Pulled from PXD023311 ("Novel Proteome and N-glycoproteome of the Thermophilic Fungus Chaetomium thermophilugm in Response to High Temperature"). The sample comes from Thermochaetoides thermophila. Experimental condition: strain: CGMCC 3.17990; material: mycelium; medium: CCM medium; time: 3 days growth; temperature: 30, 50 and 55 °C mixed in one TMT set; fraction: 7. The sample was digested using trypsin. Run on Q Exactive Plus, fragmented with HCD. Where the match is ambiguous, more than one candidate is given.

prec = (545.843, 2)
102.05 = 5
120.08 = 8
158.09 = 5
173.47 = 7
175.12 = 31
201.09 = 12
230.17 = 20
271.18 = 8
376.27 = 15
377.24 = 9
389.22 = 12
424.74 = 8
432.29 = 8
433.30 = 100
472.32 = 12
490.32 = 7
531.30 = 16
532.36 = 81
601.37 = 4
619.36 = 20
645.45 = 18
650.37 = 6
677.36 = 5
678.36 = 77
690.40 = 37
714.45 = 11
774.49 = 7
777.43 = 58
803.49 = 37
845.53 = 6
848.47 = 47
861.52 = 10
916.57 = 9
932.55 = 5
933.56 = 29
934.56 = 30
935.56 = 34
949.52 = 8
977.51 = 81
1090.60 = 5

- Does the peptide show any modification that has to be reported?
  Modified: yes (a TMT 6/10/11-plex tag on the N-terminus).

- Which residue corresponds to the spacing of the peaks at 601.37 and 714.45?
  The gap comes to 113.08. The residue that fits is leucine or isoleucine (L/I), residue mass 113.08.

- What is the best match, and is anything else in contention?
  1. [+229.1629]-FIEALLR, firm

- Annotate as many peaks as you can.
  * 803.49 = b5
* 690.40 = b4
* 175.12 = y1
* 619.36 = b3
* 230.17 = whole tag
* 472.32 = y4
* 714.45 = y6
* 377.24 = b1
* 916.57 = b6
* 271.18 = y2-NH3
* 120.08 = Imm-F
* 490.32 = b2
* 102.05 = Imm-E
* 158.09 = y1-NH3
* 601.37 = y5

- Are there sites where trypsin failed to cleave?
  Missed sites: 0.

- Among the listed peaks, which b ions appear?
  b1, b2, b3, b4, b5 and b6.

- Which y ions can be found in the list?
  y1, y4, y5 and y6.

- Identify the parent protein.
  Nephrocystin 3-like N-terminal domain-containing protein (CTHT_0010350, G0S0K6, Chaetomium thermophilum), residues 391 to 397; number of other genes with the same peptide: 4.